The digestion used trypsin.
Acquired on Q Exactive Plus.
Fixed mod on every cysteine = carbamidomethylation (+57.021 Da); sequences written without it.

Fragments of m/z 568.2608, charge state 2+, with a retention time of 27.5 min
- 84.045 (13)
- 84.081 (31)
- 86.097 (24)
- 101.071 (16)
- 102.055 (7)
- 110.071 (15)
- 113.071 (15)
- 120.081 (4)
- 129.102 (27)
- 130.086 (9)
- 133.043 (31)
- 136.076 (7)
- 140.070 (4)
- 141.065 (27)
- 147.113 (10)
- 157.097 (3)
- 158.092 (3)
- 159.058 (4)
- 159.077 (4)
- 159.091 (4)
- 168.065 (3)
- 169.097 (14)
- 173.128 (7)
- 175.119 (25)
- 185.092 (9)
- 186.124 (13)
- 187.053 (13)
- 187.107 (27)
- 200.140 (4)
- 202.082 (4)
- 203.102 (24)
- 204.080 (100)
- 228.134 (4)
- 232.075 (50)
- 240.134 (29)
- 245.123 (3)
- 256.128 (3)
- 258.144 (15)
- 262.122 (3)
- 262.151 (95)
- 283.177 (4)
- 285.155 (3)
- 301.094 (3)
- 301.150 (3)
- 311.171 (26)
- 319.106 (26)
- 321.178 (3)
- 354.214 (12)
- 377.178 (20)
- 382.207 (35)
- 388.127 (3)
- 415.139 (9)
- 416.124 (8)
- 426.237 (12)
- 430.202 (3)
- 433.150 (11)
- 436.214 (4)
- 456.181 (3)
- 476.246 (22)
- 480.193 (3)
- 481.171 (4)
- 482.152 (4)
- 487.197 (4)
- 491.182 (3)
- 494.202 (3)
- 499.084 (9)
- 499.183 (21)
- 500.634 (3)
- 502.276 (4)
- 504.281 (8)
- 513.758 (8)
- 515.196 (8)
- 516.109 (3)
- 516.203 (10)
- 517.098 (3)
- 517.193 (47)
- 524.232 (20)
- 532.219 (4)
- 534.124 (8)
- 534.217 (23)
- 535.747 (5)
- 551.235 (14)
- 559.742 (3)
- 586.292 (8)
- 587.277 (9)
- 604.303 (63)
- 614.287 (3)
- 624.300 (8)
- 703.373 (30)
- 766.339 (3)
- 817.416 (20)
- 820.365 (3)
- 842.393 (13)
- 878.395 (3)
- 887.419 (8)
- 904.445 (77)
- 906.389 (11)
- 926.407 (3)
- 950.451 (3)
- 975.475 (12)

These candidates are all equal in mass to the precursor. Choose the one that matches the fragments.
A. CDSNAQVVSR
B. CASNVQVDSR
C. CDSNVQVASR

Candidate B. Ion types: b and y; matched: 3 for A, 13 for B and 3 for C.

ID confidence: near certain
Fragment matches: 175.119 = y1 | 262.151 = y2 | 377.178 = y3 | 476.246 = y4 | 604.303 = y5 | 703.373 = y6 | 817.416 = y7 | 904.445 = y8 | 975.475 = y9 | 232.075 = b2 | 319.106 = b3 | 433.150 = b4 | 532.219 = b5 | 158.092 = y1-NH3 | 245.123 = y2-NH3 | 586.292 = y5-H2O | 587.277 = y5-NH3 | 887.419 = y8-NH3 | 301.094 = b3-H2O | 415.139 = b4-H2O | 416.124 = b4-NH3 | 515.196 = b5-NH3 | 133.043 = a1 | 204.080 = a2 | 559.742 = precursor-NH3 2+ | 141.065 = int AS-H2O | 159.077 = int AS | 200.140 = int VQ-CO | 202.082 = int SN | 228.134 = int VQ | 301.150 = int SNV | 84.045 = Imm-Q-NH3 | 101.071 = Imm-Q